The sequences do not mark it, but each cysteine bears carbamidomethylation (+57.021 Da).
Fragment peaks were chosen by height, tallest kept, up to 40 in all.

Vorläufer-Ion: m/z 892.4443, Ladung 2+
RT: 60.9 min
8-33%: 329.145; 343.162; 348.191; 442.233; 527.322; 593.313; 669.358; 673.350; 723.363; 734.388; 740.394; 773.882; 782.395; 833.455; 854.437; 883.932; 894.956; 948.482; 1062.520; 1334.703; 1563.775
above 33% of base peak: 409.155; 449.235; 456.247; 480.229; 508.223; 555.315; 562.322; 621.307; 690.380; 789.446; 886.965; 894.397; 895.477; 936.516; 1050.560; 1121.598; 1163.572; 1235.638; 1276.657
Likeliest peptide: YMNVITSDVNNCIIK
Match probability: 90%
Not ruled out: -
Modified residues: only the fixed ones; Monoisotopic mass: 1782.8644 Da; Explained intensity: 32%; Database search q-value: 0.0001
Peak annotations:
internal DVN	329.145
b3	409.155
a4	480.229
b4	508.223
a5	593.313
b5	621.307
parent-17^2	883.932
y9	1062.520
y10	1163.572
y11	1276.657

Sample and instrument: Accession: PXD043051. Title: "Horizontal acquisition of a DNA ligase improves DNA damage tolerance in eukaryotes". organism=Adineta vaga. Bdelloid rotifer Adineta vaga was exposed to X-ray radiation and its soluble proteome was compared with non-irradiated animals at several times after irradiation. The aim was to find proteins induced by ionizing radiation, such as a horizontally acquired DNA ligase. Experimental condition: material: whole animal soluble protein extract. The peptides come from proteins digested with trypsin. The measurements were made on timsTOF Pro.